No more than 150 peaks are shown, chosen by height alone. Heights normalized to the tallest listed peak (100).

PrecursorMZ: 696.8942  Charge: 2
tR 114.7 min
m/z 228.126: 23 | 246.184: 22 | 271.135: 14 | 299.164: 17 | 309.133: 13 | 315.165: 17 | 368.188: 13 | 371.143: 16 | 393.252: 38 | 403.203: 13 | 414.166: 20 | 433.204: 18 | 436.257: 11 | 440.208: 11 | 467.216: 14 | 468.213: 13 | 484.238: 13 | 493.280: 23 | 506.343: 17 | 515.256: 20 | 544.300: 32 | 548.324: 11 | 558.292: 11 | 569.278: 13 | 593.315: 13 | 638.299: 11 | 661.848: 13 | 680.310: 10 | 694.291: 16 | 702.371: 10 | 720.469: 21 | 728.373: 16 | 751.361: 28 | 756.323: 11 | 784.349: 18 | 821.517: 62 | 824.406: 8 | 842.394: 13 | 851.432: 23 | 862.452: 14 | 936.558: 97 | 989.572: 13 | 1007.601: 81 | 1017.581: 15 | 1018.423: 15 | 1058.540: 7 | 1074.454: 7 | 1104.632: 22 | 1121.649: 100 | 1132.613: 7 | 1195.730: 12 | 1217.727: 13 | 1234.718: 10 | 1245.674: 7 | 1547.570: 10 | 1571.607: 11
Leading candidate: ASLNADTTILFVK - 99%
Mods: none
Formula: C63H105N15O20
Intensity explained: 43%
Cleavages seen: 9 of 12
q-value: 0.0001
Precursor neutral mass: 1391.774 Da
Fragment annotation: y10 at 1121.649 | y8 at 936.558 | y9 at 1007.601 | y7 at 821.517 | y3 at 393.252 | y2 at 246.184 | y6 at 720.469 | y4 at 506.343 | b4-H2O at 368.188 | y9-H2O at 989.572 | b5-NH3 at 440.208 | y11 at 1234.718

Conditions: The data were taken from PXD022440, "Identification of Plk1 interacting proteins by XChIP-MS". Species: Xenopus laevis. Conditions of this sample: material: chromatin immunoprecipitate from sperm nuclei replicated in egg extract; extract: formaldehyde cross-linked chromatin immunoprecipitation, in-gel tryptic digest. Cleaved with trypsin. The instrument was TripleTOF 4600.